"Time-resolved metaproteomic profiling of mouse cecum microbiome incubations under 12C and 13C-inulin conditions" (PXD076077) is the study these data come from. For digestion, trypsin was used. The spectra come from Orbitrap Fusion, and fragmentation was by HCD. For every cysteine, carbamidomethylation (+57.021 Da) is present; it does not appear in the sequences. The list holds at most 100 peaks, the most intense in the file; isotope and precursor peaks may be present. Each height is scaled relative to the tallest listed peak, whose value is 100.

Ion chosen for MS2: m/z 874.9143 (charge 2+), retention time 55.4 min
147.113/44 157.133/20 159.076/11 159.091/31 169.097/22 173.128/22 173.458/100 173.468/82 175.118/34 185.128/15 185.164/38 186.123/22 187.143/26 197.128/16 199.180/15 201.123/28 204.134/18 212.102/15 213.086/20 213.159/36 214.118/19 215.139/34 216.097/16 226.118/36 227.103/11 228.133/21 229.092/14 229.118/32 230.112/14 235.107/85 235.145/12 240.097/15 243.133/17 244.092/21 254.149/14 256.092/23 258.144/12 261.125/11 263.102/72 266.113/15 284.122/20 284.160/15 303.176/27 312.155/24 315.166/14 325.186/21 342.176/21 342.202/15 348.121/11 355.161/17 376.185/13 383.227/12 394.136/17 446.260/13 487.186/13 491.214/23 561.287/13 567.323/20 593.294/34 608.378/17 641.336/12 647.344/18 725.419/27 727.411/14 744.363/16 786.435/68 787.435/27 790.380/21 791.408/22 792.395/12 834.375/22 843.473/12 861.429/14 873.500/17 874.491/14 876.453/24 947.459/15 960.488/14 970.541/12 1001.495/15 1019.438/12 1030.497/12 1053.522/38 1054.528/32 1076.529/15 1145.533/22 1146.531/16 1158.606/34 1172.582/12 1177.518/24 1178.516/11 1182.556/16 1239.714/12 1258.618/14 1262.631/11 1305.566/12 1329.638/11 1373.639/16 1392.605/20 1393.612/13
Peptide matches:
1) DFLDLDEDPKDLGEK (prob. 99%)
Modifications: none; Theoretical neutral mass: 1747.8152 Da; Precursor error: -0.7 ppm; Intensity explained: 21%; Bond coverage: 9 of 14; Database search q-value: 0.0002; Measured neutral mass: 1747.814 Da; Order not shown by the fragments: D1-F2, E7-D8, P9-K10, L12-E14
Annotation: y1 +K (147.11), y4 +LGE (446.26), y5 +D (561.29), y7 +PK (786.44), y9 +ED (1030.50), y10 +D (1145.53), y11 +L (1258.62), y12 +D (1373.64), b2 +DF (263.10), b3 +L (376.19), b4 +D (491.21), y2-H2O (258.14), y3-H2O (315.17), a2 (235.11), y7 isotope (787.44), y10 isotope (1146.53)